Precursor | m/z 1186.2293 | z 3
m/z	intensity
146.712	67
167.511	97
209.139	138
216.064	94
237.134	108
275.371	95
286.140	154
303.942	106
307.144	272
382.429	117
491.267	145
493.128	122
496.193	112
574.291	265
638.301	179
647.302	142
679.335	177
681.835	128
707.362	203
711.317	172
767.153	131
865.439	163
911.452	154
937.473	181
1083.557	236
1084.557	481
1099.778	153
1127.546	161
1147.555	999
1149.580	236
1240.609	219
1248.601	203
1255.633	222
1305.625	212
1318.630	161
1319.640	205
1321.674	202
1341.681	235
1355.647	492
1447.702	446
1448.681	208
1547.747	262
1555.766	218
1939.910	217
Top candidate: GVEVDGERDLGLDYLSGYATGAGNPNANLM[Oxidation]ALC[Carbamidomethyl]K (strong, 90%)
Error: +1.4 ppm; Explained intensity: 40%; Bonds covered: 11 of 33; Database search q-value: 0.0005; From protein: Uncharacterized protein (Bd2726, Q6MJP4); Protein positions: 341-374; Observed mass: 3555.666 Da
Matched peaks: b3 286.140, y2 307.144, y4 491.267, y10++ 574.291, y5 638.301, y7 865.439, b11 1127.546, y10 1147.555, b12 1240.609, y12 1318.630, y12 isotope 1319.640, b13 1355.647, y15 1547.747

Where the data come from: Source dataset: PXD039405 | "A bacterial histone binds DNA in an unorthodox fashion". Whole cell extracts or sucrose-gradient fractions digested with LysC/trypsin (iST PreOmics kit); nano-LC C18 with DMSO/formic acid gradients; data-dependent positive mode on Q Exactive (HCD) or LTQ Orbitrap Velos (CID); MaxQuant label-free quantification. Peptides were generated by digestion with trypsin. Fragmentation by HCD.